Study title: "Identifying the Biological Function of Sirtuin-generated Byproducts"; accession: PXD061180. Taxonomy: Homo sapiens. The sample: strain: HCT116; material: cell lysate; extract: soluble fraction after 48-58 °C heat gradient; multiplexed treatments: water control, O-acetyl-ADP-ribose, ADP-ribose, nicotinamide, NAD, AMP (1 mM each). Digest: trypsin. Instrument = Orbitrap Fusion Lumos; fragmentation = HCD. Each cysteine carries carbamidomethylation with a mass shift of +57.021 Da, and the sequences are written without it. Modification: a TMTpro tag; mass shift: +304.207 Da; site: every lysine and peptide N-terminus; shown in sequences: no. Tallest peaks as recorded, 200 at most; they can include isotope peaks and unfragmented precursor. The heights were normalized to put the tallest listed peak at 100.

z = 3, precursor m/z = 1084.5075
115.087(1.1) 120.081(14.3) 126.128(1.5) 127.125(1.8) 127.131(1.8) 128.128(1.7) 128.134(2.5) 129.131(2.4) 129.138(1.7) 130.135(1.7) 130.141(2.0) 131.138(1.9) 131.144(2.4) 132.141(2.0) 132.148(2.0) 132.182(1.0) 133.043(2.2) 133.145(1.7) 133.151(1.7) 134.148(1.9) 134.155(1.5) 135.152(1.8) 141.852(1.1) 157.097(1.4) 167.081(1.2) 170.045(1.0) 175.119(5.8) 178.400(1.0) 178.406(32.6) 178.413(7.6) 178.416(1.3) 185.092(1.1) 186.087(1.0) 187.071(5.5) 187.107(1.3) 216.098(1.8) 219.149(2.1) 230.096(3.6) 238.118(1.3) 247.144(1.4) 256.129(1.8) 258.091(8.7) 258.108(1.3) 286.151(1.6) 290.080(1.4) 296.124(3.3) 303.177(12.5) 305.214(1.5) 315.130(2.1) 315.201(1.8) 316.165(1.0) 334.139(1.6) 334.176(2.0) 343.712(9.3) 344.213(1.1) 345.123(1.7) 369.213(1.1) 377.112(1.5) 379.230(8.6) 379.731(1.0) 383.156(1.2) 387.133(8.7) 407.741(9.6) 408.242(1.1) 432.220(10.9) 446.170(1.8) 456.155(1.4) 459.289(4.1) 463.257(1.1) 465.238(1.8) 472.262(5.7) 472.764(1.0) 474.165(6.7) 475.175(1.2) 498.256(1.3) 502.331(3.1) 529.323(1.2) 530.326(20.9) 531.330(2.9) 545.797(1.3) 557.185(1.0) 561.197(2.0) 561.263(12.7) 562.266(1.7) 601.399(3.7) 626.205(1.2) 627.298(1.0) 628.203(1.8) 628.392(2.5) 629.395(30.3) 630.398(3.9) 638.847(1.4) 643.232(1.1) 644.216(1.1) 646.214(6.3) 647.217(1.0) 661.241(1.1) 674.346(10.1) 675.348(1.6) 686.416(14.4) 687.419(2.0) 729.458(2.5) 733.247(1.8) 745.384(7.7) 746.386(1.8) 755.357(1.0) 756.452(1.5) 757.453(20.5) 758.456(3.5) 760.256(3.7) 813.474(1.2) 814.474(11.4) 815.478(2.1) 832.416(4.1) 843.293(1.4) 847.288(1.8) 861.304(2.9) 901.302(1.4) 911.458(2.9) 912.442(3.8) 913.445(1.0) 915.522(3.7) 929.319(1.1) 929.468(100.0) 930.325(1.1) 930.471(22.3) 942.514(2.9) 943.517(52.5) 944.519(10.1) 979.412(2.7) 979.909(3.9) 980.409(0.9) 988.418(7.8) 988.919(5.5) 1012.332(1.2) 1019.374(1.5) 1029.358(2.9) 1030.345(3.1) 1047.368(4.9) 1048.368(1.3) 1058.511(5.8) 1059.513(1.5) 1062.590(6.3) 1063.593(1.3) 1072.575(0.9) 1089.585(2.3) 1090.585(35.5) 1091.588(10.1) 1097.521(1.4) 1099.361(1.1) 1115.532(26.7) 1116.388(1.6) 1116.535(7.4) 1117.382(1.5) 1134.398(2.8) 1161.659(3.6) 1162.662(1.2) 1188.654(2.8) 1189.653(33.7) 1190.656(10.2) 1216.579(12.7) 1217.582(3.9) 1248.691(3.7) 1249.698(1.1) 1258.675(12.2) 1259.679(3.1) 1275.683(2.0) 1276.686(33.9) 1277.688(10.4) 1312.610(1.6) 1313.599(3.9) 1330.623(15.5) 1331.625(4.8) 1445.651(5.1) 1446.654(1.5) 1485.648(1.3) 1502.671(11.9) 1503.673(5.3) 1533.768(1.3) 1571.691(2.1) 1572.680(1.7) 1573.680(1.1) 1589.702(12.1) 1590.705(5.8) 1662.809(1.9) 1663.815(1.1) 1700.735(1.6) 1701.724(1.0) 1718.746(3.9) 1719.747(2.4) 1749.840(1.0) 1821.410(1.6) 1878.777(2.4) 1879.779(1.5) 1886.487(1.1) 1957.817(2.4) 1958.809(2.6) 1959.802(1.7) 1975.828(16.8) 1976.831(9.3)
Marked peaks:
| m/z | ion |
|---|---|
| 175.119 | y(1) +R |
| 303.177 | y(2) +Q |
| 432.220 | y(3) +E |
| 561.263 | y(4) +E |
| 674.346 | y(5) +L |
| 745.384 | y(6) +A |
| 832.416 | y(7) +S |
| 929.468 | y(8) +P |
| 465.238 | y(8)++ |
| 1058.511 | y(9) +E |
| 1115.532 | y(10) +G |
| 1216.579 | y(11) +T |
| 1330.623 | y(12) +N |
| 1445.651 | y(13) +D |
| 1502.671 | y(14) +G |
| 1589.702 | y(15) +S |
| 1718.746 | y(16) +E |
| 1878.777 | y(17) +C |
| 1975.828 | y(18) +P |
| 988.418 | y(18)++ |
| 459.289 | b(2) +PG |
| 530.326 | b(3) +A |
| 629.395 | b(4) +V |
| 686.416 | b(5) +G |
| 757.453 | b(6) +A |
| 814.474 | b(7) +G |
| 943.517 | b(8) +E |
| 1090.585 | b(9) +F |
| 1189.653 | b(10) +V |
| 1276.686 | b(11) +S |
| 1533.768 | b(13) +PC |
| 1662.809 | b(14) +E |
| 1749.840 | b(15) +S |
| 286.151 | y(2)-NH3 |
| 911.458 | y(8)-H2O |
| 912.442 | y(8)-NH3 |
| 1097.521 | y(10)-H2O |
| 1312.610 | y(12)-H2O |
| 1313.599 | y(12)-NH3 |
| 1485.648 | y(14)-NH3 |
| 1571.691 | y(15)-H2O |
| 1700.735 | y(16)-H2O |
| 1957.817 | y(18)-H2O |
| 979.412 | y(18)-H2O++ |
| 979.909 | y(18)-NH3++ |
| 1072.575 | b(9)-H2O |
| 1258.675 | b(11)-H2O |
| 502.331 | a(3) |
| 601.399 | a(4) |
| 729.458 | a(6) |
| 915.522 | a(8) |
| 1062.590 | a(9) |
| 1161.659 | a(10) |
| 1248.691 | a(11) |
| 157.097 | int VG |
| 167.081 | int SP-H2O |
| 185.092 | int SP |
| 186.087 | int GAG |
| 187.071 | int GE |
| 187.107 | int VS |
| 216.098 | int NT |
| 219.149 | int FV-CO |
| 230.096 | int PC-CO |
| 238.118 | int PSA-H2O |
| 247.144 | int FV |
| 256.129 | int PSA |
| 258.091 | int PC |
| 258.108 | int EQ |
| 290.080 | int CE |
| 315.130 | int GAGE |
| 316.165 | int FVS-H2O |
| 334.139 | int GEF |
| 334.176 | int FVS |
| 345.123 | int SPC |
| 369.213 | int PSAL |
| 377.112 | int CES |
| 387.133 | int PCE |
| 474.165 | int SPCE |
| 498.256 | int PSALE |
| 627.298 | int PSALEE |
| 646.214 | int PCESGD |
| 120.081 | imm F |
| 133.043 | imm C(cam) |
| 305.214 | cleaved tag |
| 126.128 | tag reporter |
| 127.125 | tag reporter |
| 127.131 | tag reporter |
| 128.128 | tag reporter |
| 128.134 | tag reporter |
| 129.131 | tag reporter |
| 129.138 | tag reporter |
| 130.135 | tag reporter |
| 130.141 | tag reporter |
| 131.138 | tag reporter |
| 131.144 | tag reporter |
| 132.141 | tag reporter |
| 132.148 | tag reporter |
| 133.145 | tag reporter |
| 133.151 | tag reporter |
| 134.148 | tag reporter |
| 134.155 | tag reporter |
| 135.152 | tag reporter |
| 531.330 | b(3) M+1 |
| 562.266 | y(4) M+1 |
| 630.398 | b(4) M+1 |
| 647.217 | int PCESGD M+1 |
| 675.348 | y(5) M+1 |
| 687.419 | b(5) M+1 |
| 746.386 | y(6) M+1 |
| 758.456 | b(6) M+1 |
| 815.478 | b(7) M+1 |
| 913.445 | y(8)-NH3 M+1 |
| 930.471 | y(8) M+1 |
| 944.519 | b(8) M+1 |
| 980.409 | y(18)-NH3++ M+1 |
| 988.919 | y(18)++ M+1 |
| 1059.513 | y(9) M+1 |
| 1063.593 | a(9) M+1 |
| 1091.588 | b(9) M+1 |
| 1116.535 | y(10) M+1 |
| 1162.662 | a(10) M+1 |
| 1190.656 | b(10) M+1 |
| 1217.582 | y(11) M+1 |
| 1249.698 | a(11) M+1 |
| 1259.679 | b(11)-H2O M+1 |
| 1277.688 | b(11) M+1 |
| 1331.625 | y(12) M+1 |
| 1446.654 | y(13) M+1 |
| 1503.673 | y(14) M+1 |
| 1590.705 | y(15) M+1 |
| 1663.815 | b(14) M+1 |
| 1701.724 | y(16)-H2O M+1 |
| 1719.747 | y(16) M+1 |
| 1879.779 | y(17) M+1 |
| 1958.809 | y(18)-H2O M+1 |
| 1959.802 | y(18)-H2O M+2 |
| 1976.831 | y(18) M+1 |
Putative IDs:
* PGAVGAGEFVSPCESGDNTGEPSALEEQR (0.99)
Formula: C129[13C]7H212N36[15N]2O52S
Precursor mass error: -0.1 ppm
Backbone bonds with an ion: 27 of 28
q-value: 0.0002
Protein match: TP53-binding protein 1 (TP53BP1, Q12888)
Protein positions: 1691-1719
Organism: Homo sapiens